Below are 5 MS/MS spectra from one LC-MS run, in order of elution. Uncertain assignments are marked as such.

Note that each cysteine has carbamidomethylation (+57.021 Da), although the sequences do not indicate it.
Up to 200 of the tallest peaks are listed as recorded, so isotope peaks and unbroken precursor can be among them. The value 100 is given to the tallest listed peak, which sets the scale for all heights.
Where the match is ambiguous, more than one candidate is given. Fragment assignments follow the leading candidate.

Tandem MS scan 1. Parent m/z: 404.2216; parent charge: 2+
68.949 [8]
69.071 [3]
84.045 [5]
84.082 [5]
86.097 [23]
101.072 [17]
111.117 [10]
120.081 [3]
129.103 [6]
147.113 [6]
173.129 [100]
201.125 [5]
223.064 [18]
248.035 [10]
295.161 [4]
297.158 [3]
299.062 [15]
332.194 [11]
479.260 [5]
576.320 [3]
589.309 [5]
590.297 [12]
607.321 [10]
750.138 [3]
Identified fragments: 147.113 y1+, 332.194 y3+, 479.260 y4+, 607.321 y5+, 201.125 b2+, 129.103 y1-H2O+, 590.297 y5-NH3+, 173.129 a2+, 84.045 immonium Q-NH3, 84.082 immonium K-NH3, 86.097 immonium L/I, 101.072 immonium Q, 120.081 immonium F
Rank 1: SIQFGQK (0.80)

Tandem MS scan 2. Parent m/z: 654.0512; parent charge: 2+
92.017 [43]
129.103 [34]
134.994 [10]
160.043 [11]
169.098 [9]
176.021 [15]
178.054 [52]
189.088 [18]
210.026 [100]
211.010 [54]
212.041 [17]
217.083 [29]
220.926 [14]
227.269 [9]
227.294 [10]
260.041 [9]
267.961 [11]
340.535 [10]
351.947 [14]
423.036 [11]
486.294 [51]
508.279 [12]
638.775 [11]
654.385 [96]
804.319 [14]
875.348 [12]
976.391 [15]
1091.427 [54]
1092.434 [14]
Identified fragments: -
Rank 1: no confident match

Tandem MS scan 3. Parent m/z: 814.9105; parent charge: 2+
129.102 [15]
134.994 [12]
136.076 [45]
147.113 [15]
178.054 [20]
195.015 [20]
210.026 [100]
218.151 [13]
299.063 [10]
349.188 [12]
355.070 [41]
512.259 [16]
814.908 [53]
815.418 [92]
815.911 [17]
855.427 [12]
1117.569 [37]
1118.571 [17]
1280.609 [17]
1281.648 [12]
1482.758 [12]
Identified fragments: 147.113 y1+, 218.151 y2+, 349.188 y3+, 512.259 y4+, 855.427 b8+, 1117.569 b10+, 1280.609 b11+, 129.102 y1-H2O+, 814.908 prec++, 136.076 immonium Y, 1118.571 b10+ isotope
Rank 1: (+42.01)-AATLGRDQYVYMAK (0.90)

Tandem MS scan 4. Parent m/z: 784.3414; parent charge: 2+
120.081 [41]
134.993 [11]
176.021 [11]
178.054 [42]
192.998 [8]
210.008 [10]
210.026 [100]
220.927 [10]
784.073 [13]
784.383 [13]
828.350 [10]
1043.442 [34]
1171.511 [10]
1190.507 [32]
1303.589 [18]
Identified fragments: 828.350 b6+, 1043.442 b9+, 1190.507 b10+, 1303.589 b11+, 120.081 immonium F
Rank 1: FSNRYCSGAFLMD (0.80)

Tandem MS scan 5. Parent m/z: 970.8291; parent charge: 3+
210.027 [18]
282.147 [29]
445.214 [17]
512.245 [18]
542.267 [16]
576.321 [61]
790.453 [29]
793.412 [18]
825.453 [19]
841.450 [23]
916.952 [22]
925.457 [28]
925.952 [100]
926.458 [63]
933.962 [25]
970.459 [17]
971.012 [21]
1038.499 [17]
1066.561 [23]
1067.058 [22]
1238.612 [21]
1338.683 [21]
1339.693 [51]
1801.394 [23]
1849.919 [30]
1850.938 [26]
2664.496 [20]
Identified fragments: -
Rank 1: no confident match

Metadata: The sample derives from Arabidopsis thaliana. Experimental condition: material: purified mitochondria from flowers; dose: 100 mM KCl. enzyme=trypsin. Mass spectrometer: Q Exactive.